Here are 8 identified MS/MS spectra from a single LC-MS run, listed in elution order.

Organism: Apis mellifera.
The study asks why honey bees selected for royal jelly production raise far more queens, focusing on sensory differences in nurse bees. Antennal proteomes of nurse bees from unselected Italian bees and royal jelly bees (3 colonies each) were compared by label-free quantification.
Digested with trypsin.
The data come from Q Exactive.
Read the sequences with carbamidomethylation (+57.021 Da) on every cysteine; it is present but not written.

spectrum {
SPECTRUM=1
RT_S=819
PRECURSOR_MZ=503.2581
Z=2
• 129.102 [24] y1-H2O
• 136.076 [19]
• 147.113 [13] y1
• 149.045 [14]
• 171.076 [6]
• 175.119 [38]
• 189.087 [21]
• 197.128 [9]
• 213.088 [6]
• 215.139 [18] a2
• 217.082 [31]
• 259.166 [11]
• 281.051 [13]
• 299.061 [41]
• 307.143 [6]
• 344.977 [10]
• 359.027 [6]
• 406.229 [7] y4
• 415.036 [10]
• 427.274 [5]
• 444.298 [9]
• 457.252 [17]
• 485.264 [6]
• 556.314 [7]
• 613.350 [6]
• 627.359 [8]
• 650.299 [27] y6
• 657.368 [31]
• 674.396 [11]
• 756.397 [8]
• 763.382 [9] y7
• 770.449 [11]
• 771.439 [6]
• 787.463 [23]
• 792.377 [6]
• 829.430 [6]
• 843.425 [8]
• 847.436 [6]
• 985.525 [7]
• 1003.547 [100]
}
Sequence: ELIDEASTK
Match confidence: 90%

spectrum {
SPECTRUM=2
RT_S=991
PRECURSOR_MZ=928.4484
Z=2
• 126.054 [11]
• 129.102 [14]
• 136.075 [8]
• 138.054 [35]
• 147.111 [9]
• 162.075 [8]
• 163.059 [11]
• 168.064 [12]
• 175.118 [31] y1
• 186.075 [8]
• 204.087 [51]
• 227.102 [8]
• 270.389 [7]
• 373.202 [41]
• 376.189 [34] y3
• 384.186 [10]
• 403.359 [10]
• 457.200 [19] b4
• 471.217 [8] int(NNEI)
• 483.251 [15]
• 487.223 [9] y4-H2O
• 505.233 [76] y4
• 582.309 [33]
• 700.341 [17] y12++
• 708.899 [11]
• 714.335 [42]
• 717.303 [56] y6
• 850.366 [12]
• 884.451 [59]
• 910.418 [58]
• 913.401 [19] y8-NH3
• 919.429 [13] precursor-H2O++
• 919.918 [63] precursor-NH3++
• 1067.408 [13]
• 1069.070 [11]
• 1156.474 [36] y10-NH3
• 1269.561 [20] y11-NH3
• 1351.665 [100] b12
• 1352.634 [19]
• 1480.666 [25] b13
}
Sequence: VNNEIINEGRPDESNR
Match confidence: 90%

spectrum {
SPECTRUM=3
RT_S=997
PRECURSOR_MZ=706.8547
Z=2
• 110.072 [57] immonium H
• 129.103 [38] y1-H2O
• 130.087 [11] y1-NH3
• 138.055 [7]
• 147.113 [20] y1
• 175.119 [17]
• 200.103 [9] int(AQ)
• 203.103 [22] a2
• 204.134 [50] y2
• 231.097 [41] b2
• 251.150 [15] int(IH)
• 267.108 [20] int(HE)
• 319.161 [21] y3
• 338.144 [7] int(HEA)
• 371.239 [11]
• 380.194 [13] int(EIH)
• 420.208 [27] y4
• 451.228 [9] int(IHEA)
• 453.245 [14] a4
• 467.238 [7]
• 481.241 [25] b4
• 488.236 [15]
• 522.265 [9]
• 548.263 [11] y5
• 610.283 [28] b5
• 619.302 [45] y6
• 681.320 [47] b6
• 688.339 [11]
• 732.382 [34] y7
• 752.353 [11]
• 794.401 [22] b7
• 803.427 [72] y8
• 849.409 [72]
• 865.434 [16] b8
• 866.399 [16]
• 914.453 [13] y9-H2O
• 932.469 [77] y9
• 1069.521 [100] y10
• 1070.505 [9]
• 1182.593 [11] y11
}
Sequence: TEIHEALAQTDGK
Match confidence: 99%

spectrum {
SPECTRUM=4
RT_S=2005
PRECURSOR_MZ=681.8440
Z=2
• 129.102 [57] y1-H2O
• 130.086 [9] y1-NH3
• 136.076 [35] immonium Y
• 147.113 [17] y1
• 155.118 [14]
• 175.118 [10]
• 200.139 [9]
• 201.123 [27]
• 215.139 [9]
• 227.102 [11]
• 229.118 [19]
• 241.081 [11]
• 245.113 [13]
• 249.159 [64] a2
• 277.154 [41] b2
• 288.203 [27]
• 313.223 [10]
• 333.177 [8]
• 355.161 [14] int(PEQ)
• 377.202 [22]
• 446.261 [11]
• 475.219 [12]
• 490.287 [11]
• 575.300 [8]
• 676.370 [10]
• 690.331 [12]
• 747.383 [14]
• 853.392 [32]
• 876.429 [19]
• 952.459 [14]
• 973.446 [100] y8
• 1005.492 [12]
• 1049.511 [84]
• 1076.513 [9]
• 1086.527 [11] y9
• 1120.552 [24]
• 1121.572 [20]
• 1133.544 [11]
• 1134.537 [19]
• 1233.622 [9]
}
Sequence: YLLPEQVDEEK
Match confidence: 90%
Further peaks fit a co-eluting peptide: KLAPVYDELGEK/2 at m/z 681.37, with b3 313.223, y3 333.177, y4 446.261, y5 575.300, y6 690.331, y7 853.392, y8 952.459, y9 1049.511, y10 1120.552

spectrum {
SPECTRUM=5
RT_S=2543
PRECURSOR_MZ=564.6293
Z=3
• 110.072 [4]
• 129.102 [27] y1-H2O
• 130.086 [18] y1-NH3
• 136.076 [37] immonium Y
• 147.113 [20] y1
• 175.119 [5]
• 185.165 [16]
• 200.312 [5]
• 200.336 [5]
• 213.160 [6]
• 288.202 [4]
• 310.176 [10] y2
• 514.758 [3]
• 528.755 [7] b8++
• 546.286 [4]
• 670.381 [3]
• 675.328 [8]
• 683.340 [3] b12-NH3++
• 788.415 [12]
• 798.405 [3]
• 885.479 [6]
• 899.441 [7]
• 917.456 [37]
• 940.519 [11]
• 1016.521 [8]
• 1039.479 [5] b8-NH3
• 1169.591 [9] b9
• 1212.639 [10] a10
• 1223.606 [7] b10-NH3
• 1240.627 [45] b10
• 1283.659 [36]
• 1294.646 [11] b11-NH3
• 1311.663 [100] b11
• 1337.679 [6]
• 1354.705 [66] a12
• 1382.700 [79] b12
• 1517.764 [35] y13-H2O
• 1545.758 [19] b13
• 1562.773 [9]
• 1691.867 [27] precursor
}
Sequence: RLENEREELAAAYK
Match confidence: 90%

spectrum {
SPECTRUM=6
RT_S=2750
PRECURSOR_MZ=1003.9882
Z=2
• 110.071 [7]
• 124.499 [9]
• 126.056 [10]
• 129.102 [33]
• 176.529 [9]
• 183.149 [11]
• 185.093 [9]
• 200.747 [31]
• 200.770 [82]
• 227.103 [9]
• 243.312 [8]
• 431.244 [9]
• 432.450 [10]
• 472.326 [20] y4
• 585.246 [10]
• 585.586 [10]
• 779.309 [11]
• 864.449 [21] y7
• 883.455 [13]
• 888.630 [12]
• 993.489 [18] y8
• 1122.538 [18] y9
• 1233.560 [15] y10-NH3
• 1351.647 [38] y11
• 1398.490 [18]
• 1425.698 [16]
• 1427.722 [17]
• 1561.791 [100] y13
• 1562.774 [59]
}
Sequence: ETSQPLTQEEYNDIAIR
Match confidence: 90%

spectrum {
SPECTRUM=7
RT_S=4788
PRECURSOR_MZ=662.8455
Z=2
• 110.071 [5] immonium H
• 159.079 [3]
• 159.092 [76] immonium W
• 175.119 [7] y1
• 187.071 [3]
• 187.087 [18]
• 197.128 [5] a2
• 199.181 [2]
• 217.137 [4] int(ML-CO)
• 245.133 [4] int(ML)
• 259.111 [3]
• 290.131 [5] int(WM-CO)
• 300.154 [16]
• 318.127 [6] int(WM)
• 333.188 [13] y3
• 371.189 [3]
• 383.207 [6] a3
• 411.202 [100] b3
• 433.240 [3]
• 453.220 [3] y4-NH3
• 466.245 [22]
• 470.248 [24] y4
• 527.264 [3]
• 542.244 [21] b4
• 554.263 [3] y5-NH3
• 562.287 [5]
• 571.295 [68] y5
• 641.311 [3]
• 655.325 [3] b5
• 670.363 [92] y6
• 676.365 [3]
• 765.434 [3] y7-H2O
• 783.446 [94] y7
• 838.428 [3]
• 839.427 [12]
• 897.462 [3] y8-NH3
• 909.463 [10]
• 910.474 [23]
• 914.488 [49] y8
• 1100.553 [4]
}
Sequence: (-17.03)-QIWMLVTHGTR
Match confidence: 99%
Further peaks fit a co-eluting peptide: ADLIAYIEQASK/2 at m/z 661.35, with b2 187.071, b3 300.154, y4 433.240, y5 562.287, y7 838.428, y8 909.463

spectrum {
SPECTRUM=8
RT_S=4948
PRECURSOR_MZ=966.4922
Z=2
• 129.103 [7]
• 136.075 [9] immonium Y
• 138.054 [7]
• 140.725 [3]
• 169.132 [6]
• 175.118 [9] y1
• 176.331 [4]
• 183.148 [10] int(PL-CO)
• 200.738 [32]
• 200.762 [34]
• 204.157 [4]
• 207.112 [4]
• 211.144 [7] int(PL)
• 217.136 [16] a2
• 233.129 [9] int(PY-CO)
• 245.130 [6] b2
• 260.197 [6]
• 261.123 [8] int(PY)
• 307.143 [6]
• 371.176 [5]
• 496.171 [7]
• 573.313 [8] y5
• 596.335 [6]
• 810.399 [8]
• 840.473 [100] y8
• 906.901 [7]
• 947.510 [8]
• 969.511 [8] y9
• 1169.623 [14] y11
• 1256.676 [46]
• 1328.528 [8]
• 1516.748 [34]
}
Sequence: MLGNPYSSLEPGLGPLMR
Match confidence: 90%